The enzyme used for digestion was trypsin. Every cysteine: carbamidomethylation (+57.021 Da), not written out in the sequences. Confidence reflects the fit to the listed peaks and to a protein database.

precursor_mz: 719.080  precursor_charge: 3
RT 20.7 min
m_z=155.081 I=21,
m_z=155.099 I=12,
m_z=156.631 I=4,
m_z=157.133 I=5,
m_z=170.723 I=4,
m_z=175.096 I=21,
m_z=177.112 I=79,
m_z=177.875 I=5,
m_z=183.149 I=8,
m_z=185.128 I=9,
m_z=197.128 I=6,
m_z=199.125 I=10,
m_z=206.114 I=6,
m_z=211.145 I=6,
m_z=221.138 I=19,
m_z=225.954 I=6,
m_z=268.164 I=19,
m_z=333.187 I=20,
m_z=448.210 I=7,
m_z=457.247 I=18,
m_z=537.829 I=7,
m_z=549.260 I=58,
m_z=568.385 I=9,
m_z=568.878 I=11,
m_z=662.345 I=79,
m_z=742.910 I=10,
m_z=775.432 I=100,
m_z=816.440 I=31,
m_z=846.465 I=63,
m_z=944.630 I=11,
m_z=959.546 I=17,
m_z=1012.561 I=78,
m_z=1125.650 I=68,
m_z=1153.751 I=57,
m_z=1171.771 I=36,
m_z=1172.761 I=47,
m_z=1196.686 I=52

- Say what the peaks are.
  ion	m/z
y7	775.43
y6	662.35
b9	1012.56
b10	1125.65
y8	846.47
y5	549.26
b11	1196.69
b7	816.44
y3	333.19
b8^2+	457.25
y9	959.55
int AL	185.13
int LP-CO	183.15
y4	448.21
int LP	211.15
int PV	197.13
int AL-CO	157.13

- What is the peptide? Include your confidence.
  YGWKPALPVIALAILTDASR
Estimated confidence: 0.99

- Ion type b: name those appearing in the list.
  b7, b8, b9, b10 and b11.